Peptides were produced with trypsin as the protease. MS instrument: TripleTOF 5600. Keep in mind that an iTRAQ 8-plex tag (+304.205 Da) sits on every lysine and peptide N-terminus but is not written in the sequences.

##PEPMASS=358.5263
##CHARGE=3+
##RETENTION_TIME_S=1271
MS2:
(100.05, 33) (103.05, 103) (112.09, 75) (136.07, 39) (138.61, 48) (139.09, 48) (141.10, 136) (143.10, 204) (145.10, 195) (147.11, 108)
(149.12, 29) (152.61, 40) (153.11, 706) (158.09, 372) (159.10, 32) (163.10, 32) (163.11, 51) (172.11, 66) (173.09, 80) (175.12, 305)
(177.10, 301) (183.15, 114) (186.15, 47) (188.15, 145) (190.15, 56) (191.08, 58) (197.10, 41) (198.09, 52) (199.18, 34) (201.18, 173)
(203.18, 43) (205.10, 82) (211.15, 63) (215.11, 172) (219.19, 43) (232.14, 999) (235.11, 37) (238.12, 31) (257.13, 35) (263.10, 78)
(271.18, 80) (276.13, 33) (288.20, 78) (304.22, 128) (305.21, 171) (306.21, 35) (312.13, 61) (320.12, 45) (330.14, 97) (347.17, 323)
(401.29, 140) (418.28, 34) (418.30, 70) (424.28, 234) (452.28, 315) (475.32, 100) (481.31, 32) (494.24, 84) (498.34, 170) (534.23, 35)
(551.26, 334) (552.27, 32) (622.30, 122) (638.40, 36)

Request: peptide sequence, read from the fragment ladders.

Converting the precursor at m/z 358.5263 (3+) to neutral mass gives 1072.557 Da.

y ions: C-terminus first, starting mass water plus a proton (19.018):
y1 175.12: +156.10 = R
y2 232.14: +57.02 = G
y3 347.17: +115.03 = D
y4 494.24: +147.07 = F
y5 551.26: +57.02 = G
y6 622.30: +71.04 = A
Delta mass, final y ion to intact peptide (MH+): 451.26 = F with the terminal +304.21

Peptide match FAGFDGR; calc. mass 1072.561 Da.

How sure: 0.99
Interpreted peaks:
- 232.14: y2
- 158.09: y1-NH3
- 551.26: y5
- 347.17: y3
- 452.28: b1
- 175.12: y1
- 177.10: internal GF-CO
- 424.28: a1
- 215.11: y2-NH3
- 305.21: tag ion
- 622.30: y6
- 330.14: y3-NH3
- 494.24: y4
- 205.10: internal GF
- 263.10: internal FD
- 112.09: Imm-R-NH3
- 320.12: internal GFD
- 235.11: internal FD-CO
- 534.23: y5-NH3
- 276.13: y5²⁺